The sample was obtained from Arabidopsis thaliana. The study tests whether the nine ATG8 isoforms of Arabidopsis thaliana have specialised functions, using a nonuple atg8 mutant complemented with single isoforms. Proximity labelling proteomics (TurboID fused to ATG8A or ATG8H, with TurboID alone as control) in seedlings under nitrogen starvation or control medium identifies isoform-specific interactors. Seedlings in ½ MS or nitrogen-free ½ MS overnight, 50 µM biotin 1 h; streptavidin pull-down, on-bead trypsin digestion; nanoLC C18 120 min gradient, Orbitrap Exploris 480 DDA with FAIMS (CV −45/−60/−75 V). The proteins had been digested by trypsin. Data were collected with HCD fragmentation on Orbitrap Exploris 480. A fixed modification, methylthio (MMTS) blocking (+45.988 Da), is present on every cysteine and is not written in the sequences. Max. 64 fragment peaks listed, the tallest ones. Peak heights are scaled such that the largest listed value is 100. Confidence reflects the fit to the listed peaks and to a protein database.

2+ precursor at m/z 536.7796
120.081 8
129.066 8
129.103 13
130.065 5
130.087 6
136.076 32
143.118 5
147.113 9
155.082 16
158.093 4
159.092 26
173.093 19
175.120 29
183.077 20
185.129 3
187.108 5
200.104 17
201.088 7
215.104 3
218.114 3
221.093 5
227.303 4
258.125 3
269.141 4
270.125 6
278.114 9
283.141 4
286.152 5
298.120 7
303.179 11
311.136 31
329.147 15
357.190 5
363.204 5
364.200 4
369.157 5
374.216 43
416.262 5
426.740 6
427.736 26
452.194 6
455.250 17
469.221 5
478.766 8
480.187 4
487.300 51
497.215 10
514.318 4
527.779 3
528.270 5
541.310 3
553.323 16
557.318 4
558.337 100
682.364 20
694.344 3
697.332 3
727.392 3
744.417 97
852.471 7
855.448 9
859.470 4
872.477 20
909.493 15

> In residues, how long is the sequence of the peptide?
Its length is 9 residues.

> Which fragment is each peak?
175.120	y(1)
303.179	y(2)
374.216	y(3)
487.300	y(4)
558.337	y(5)
744.417	y(6)
872.477	y(7)
201.088	b(2)
329.147	b(3)
158.093	y(1)-NH3
286.152	y(2)-NH3
357.190	y(3)-NH3
541.310	y(5)-NH3
727.392	y(6)-NH3
364.200	y(6)-NH3++
855.448	y(7)-NH3
183.077	b(2)-H2O
311.136	b(3)-H2O
497.215	b(4)-H2O
173.093	a(2)
527.779	precursor-H2O++
528.270	precursor-NH3++
185.129	internal AL
200.104	internal AQ
258.125	internal WA
159.092	immonium W

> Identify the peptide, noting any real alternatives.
{"EAQWALAQR": "99%"}